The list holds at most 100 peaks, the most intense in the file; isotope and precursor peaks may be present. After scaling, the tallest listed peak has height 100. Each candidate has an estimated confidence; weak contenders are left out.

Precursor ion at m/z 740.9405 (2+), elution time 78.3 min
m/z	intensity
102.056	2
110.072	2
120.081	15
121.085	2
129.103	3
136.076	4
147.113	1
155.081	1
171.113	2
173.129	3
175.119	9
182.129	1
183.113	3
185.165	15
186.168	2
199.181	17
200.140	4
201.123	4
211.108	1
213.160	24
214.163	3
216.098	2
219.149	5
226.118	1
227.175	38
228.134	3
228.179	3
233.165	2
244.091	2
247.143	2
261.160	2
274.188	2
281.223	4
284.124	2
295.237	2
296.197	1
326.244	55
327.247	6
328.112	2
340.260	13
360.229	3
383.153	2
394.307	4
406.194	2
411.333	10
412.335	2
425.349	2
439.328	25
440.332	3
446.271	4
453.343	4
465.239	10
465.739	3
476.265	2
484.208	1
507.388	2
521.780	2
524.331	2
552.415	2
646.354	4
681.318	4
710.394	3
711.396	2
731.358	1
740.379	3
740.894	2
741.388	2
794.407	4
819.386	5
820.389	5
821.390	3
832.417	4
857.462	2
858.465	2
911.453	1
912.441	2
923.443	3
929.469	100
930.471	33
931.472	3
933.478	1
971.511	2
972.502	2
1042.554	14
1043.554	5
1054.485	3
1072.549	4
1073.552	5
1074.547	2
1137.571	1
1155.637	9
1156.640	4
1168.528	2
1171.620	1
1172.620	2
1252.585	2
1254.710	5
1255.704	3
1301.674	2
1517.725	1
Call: LIVLLPGEAETVAR, probability 0.99
Formula: C67H117N17O20 | Theoretical neutral mass: 1479.8661 Da | Bond coverage: 8 of 13 | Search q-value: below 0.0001 | From protein: Shikimate kinase (MXAN_2219, Q1DA83) | Position in protein: 109-122 | Organism: Myxococcus xanthus | Neutral mass: 1479.866 Da
Interpreted peaks:
y9	929.47
b3	326.24
b2	227.18
y9 M+1	930.47
b4	439.33
a2	199.18
y10	1042.55
a4	411.33
y9++	465.24
y1	175.12
y11	1155.64
b3 M+1	327.25
y10 M+1	1043.55
y12	1254.71
y8	832.42
internal TV	201.12
y6	646.35
y11 M+1	1156.64
y4	446.27
b2 M+1	228.18
internal TV-H2O	183.11
b4 M+1	440.33
y9++ M+1	465.74
internal TV-CO	173.13
y12 M+1	1255.70
y9 M+2	931.47
y10++	521.78
y9-NH3	912.44
b5	552.42
a4 M+1	412.34
imm E	102.06
internal PGE	284.12
internal VA	171.11
y9-H2O	911.45
internal PG	155.08
Further peaks fit a co-eluting peptide: VLFVNEDTEVTNFGEHLVR (3+), giving b2 213.16, y2 274.19, b3 360.23, y4 524.33, y6 710.39, y7 857.46, y8 971.51, y9 1072.55, y10 1171.62

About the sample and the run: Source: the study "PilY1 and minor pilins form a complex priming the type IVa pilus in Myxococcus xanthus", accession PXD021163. Organism of origin: Myxococcus xanthus DK 1622. Cleavage enzyme: trypsin. The measurements were made on Q Exactive.